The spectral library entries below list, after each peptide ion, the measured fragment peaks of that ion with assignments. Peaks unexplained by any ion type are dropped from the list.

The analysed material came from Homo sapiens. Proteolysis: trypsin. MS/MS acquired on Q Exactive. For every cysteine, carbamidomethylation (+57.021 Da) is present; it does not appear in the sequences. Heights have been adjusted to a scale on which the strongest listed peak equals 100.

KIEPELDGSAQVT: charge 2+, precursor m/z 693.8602
101.071 | 100 "immonium Q"
120.066 | 72 "y1"
200.103 | 34 "int(AQ)"
219.134 | 57 "y2"
227.102 | 35 "int(EP)"
371.229 | 86 "b3"
455.213 | 29 "int(PELD)"
710.410 | 40 "b6"
825.434 | 36 "b7"
951.475 | 37 "b9-H2O"
969.489 | 75 "b9"
1040.522 | 44 "b10"
1168.582 | 91 "b11"
Match confidence: 0.99